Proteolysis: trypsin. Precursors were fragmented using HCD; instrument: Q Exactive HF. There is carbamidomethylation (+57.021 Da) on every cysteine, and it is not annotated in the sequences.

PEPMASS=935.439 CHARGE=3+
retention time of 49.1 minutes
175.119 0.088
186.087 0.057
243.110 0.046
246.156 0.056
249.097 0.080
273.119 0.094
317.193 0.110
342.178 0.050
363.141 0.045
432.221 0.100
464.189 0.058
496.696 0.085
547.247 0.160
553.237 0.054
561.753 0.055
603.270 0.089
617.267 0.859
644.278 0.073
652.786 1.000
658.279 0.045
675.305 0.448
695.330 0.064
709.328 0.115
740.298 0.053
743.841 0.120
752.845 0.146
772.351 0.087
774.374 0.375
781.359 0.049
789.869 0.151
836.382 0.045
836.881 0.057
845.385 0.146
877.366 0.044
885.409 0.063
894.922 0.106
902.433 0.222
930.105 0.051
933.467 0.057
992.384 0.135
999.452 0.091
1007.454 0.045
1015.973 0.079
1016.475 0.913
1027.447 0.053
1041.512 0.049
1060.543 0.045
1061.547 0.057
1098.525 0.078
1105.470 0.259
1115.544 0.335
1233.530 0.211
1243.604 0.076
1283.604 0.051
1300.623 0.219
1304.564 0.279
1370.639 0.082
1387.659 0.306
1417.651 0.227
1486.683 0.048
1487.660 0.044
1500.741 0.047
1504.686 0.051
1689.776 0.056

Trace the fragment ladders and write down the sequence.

Precursor at m/z 935.439 and 3+, hence neutral mass 2803.295 Da.

y ladder as read from the C-terminus, with water plus a proton (19.018) as the base:
y1 175.119: +156.101 = R
y2 246.156: +71.037 = A
y3 317.193: +71.037 = A
y4 432.221: +115.028 = D
y5 547.247: +115.026 = D
y6 675.305: +128.058 = Q
y7 774.374: +99.069 = V
y8 902.433: +128.059 = Q
y9 1016.475: +114.042 = N
y10 1115.544: +99.069 = V
y11 1243.604: +128.060 = Q
y12 1300.623: +57.019 = G
y13 1387.659: +87.036 = S
y14 1500.741: +113.082 = L/I
Remainder from the last y ion to MH+: 1303.56 = a gap that this step does not resolve

b ions: N-terminus first, starting mass one proton (1.007):
b2 249.097: +248.090 = a gap that could be M(+15.99) + T
b3 363.141: +114.044 = N
b4 464.189: +101.048 = T
b6 740.298: +276.109 = a gap that could be E + F
b7 877.366: +137.068 = H
b8 992.384: +115.018 = D
b9 1105.470: +113.086 = L/I
b10 1233.530: +128.060 = Q
b11 1304.564: +71.034 = A
b12 1417.651: +113.087 = L/I
b13 1504.686: +87.035 = S
b15 1689.776: +185.090 = a gap that could be A + N, or G + Q

That gives [248.090]NT[276.109]HDLQALSGQVNQVQDDAAR; these steps do not settle the rest. I and L are not distinguished.

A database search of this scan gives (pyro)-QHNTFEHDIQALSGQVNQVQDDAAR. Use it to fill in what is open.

248.090 Da is (pyro)-QH, whose residues add up to 248.091.
276.109 Da is FE, whose residues add up to 276.111.
Its calculated mass is 2803.291 Da, and the precursor gives 2803.295.

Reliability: 99%
Peak assignments: 175.12: y1 | 186.09: int(GQ) | 243.11: int(NQ) | 246.16: y2 | 249.10: b2 | 273.12: int(SGQ) | 317.19: y3 | 342.18: int(QVN) | 363.14: b3 | 432.22: y4 | 464.19: b4 | 496.70: b8^2+ | 547.25: y5 | 553.24: b9^2+ | 617.27: b10^2+ | 644.28: b11-NH3^2+ | 652.79: b11^2+ | 658.28: y6-NH3 | 675.31: y6 | 709.33: b12^2+ | 740.30: b6 | 743.84: b13-H2O^2+ | 752.85: b13^2+ | 772.35: b14-H2O^2+ | 774.37: y7 | 781.36: b14^2+ | 836.38: b15-H2O^2+ | 836.88: b15-H2O^2+ isotope | 845.39: b15^2+ | 877.37: b7 | 885.41: y8-NH3 | 894.92: b16^2+ | 902.43: y8 | 992.38: b8 | 999.45: y9-NH3 | 1007.45: b18-NH3^2+ | 1015.97: b18^2+ | 1016.48: y9 | 1098.53: y10-NH3 | 1105.47: b9 | 1115.54: y10 | 1233.53: b10 | 1243.60: y11 | 1283.60: y12-NH3 | 1300.62: y12 | 1304.56: b11 | 1370.64: y13-NH3 | 1387.66: y13 | 1417.65: b12 | 1486.68: b13-H2O | 1487.66: b13-NH3 | 1500.74: y14 | 1504.69: b13 | 1689.78: b15